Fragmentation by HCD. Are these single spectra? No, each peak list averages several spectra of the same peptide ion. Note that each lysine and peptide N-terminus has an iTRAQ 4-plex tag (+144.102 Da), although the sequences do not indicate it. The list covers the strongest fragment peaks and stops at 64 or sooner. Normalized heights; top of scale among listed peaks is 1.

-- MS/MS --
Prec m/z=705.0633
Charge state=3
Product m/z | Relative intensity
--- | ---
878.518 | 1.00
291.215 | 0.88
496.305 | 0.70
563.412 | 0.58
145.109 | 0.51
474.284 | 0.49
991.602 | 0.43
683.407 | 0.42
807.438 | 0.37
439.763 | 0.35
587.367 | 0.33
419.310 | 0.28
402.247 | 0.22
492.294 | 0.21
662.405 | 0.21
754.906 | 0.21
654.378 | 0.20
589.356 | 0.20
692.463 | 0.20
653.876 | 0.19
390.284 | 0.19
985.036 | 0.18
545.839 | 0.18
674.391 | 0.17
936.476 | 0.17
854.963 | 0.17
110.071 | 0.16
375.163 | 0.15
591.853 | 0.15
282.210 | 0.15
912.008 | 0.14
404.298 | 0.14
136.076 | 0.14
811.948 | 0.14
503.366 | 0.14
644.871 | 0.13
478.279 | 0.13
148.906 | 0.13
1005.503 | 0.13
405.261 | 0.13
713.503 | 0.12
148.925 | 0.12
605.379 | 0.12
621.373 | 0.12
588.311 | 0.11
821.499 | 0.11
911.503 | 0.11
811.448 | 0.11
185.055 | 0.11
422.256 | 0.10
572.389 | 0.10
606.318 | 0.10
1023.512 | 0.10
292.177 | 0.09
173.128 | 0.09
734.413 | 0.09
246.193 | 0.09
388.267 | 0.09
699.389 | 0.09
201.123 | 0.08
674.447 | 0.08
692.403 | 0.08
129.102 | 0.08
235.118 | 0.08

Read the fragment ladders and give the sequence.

Neutral precursor mass: 2112.168 Da, from m/z 705.0633 at charge 3+.

Series: y; read from: C-terminus; start: water plus a proton (19.018):
y1 291.215: +272.197 = K(+144.10)
y2 563.412: +272.197 = K(+144.10)
y4 821.499: +258.087 = tentatively E + E
y5 878.518: +57.019 = G
y6 991.602: +113.084 = L/I
From the final y ion to the whole peptide (MH+): 1121.57 = an unresolved gap

The b-ion series, read from the N-terminus, with a start of 1.007 (one proton):
b1 292.177: +291.170 = F with the terminal +144.10
b2 405.261: +113.084 = L/I
b3 492.294: +87.033 = S
b4 605.379: +113.085 = L/I
b5 692.403: +87.024 = S
b6 807.438: +115.035 = D
b7 936.476: +129.038 = E
b8 1023.512: +87.036 = S

Between the cleavages of b 1023.512 and y 991.602, by the precursor mass: 99.07 = V

These steps get as far as FLSLSDESVLG[258.087 Da]KK, leaving the gaps open. Each L may be isoleucine.

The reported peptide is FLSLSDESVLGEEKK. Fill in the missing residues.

258.087 = EE (calculated 258.085)
The whole peptide comes to 2112.168 Da, against 2112.168 measured.

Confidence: near certain
Peaks accounted for: 145.109 [whole tag]; 173.128 [internal LS-CO]; 201.123 [internal LS]; 282.210 [y2 2+]; 291.215 [y1]; 292.177 [b1]; 402.247 [y4-H2O 2+]; 405.261 [b2]; 439.763 [y5 2+]; 474.284 [b3-H2O]; 492.294 [b3]; 496.305 [y6 2+]; 545.839 [y7 2+]; 563.412 [y2]; 587.367 [b4-H2O]; 588.311 [internal GEEK]; 589.356 [y8 2+]; 605.379 [b4]; 644.871 [y9-H2O 2+]; 653.876 [y9 2+]; 654.378 [y9 2+ isotope]; 674.447 [y3-H2O]; 692.403 [b5]; 699.389 [parent-NH3 3+]; 754.906 [y11 2+]; 807.438 [b6]; 811.448 [y12 2+]; 811.948 [y12 2+ isotope]; 821.499 [y4]; 854.963 [y13 2+]; 878.518 [y5]; 911.503 [y14 2+]; 912.008 [y14 2+ isotope]; 936.476 [b7]; 991.602 [y6]; 1005.503 [b8-H2O]; 1023.512 [b8]